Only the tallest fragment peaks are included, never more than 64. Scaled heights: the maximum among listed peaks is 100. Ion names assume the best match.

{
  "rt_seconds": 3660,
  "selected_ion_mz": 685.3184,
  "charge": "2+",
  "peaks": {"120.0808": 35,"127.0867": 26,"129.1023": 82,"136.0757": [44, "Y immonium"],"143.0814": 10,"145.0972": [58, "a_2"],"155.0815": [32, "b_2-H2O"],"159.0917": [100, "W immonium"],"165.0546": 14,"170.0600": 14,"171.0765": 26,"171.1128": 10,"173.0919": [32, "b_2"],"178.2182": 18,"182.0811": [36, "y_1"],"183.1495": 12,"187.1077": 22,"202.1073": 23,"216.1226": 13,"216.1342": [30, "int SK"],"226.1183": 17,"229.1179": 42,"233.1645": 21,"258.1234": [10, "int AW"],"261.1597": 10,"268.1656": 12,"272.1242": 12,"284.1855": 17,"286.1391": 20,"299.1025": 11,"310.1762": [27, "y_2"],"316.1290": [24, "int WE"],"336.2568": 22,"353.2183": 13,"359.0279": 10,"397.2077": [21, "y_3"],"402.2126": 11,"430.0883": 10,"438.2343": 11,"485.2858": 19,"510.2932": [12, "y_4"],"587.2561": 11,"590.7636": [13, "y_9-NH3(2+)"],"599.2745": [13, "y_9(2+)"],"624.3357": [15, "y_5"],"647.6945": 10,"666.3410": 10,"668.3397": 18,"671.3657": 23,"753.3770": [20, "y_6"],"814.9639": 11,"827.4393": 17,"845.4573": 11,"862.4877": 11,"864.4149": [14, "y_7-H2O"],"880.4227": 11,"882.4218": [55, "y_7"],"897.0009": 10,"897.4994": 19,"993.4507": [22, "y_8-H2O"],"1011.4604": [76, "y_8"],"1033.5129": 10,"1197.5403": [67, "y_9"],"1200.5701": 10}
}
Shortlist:
#1 TAWEEENLSKY - 99%
PTMs: none
Theoretical neutral mass: 1368.6198 Da
Precursor error: +1.8 ppm
Share of listed intensity explained: 49%
Organism: Homo sapiens

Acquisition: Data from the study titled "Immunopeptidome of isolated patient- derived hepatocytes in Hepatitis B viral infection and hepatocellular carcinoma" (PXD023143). Sample source (organism): Homo sapiens. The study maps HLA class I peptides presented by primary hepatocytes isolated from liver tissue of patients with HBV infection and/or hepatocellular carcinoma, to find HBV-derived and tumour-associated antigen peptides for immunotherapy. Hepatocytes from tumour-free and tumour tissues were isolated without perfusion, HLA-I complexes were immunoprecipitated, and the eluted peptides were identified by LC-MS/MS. Recorded for this sample: extract: HLA-I bound peptides (immunoprecipitation). Protease digestion: not performed. Acquired on Orbitrap Fusion Lumos with HCD.